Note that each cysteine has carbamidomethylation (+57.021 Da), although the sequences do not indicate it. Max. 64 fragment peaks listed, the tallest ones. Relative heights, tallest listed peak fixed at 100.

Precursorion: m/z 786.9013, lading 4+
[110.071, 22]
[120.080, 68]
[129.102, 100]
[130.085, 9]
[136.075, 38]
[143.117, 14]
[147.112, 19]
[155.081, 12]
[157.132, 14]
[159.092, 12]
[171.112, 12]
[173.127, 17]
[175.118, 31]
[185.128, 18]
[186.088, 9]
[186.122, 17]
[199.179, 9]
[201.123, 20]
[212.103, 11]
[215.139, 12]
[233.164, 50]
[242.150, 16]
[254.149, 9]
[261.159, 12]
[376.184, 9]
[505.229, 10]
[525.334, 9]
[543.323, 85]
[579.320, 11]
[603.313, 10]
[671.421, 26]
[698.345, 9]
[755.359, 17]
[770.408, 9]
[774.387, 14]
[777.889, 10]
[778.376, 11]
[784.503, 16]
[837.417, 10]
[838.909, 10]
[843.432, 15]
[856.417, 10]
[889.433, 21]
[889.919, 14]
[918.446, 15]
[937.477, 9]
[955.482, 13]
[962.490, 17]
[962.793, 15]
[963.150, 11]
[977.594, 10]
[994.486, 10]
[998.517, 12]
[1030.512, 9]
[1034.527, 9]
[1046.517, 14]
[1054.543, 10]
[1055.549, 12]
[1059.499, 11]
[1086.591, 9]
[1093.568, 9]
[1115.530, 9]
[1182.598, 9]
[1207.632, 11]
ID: FIDELHTVVGAGKTEGSMDAGNMLKPALSR [firm, 99%]
PTMs: none
Chemical formula: C135H222N38O44S2
Error: +0.6 ppm
Explained intensity: 54%
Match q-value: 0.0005
Neutral mass: 3143.576 Da
Termini: one end was not made by the enzyme
Order not shown by the fragments: F1-I2, L5-H6, G10-A11, G12-K13, G16-D19, G21-N22, P26-S29
Ions assigned: 543.323 y5, 120.080 imm. F, 233.164 a2, 175.118 y1, 671.421 y6, 110.071 imm. H, 889.433 y17++, 201.123 internal TV, 185.128 internal AL, 173.127 internal TV-CO, 755.359 b6, 186.122 internal GK, 784.503 y7, 157.132 internal AL-CO, 774.387 y15++, 955.482 b8, 261.159 b2, 1055.549 b9 isotope, 579.320 y11++, 1054.543 b9, 856.417 b7, 994.486 b19++, 505.229 b4, 838.909 y16++, 1086.591 y10, 1115.530 b22++, 1182.598 b11, 186.088 internal GAG, 1093.568 b10-H2O, 937.477 b8-H2O, 376.184 b3

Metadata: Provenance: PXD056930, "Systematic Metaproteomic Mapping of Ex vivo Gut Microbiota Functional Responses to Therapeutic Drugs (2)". Sample details: organism: human gut metagenome; material: feces (ex vivo cultured gut microbiota). The digesting enzyme was trypsin. Instrument: Orbitrap Exploris 480; fragmentation: HCD.